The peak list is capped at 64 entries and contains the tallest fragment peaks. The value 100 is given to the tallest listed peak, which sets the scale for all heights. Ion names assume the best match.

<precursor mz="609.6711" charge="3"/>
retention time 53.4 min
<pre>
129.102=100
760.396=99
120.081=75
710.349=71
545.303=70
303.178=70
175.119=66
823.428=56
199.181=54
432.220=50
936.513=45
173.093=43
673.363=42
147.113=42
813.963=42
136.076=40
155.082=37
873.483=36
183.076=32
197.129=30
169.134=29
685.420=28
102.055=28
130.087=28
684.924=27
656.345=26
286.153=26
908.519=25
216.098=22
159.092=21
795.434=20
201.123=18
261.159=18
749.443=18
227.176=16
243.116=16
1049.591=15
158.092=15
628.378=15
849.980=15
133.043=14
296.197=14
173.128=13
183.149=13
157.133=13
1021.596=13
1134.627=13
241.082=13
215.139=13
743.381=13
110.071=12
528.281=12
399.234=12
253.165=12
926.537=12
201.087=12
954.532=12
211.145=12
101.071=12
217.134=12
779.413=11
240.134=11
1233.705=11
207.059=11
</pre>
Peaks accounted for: {"y(1)": 175.119, "y(2)": 303.178, "y(3)": 432.220, "y(4)": 545.303, "y(5)": 673.363, "y(6)": 760.396, "y(7)": 873.483, "y(10)^2": 628.378, "y(11)^2": 684.924, "y(12)^2": 749.443, "y(13)^2": 813.963, "b(2)": 201.087, "b(8)": 954.532, "y(1)-NH3": 158.092, "y(2)-NH3": 286.153, "y(4)-NH3": 528.281, "b(2)-H2O": 183.076, "b(6)-H2O": 710.349, "b(7)-H2O": 823.428, "b(8)-H2O": 936.513, "b(9)-H2O": 1049.591, "a(1)": 102.055, "a(2)": 173.093, "a(8)": 926.537, "int(LS-CO)": 173.128, "int(LL-CO)": 199.181, "int(LS)": 201.123, "int(SQ)": 216.098, "int(LL)": 227.176, "int(ELR)": 399.234, "immonium Q": 101.071, "y(11)^2 iso1": 685.420}
What it could be:
  EAEELRLLLSQLEQR, 99%
Modifications: none
Molecular formula: C78H135N23O27
Mass error: +0.9 ppm
Share of listed intensity explained: 60%
Bonds covered: 11 of 14
Measured neutral mass: 1825.991 Da
Order taken from the database: E1-A2, R6-L8

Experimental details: Sample details: run type: standard. The peptide ions were fragmented by HCD. The peptides are synthetic standards.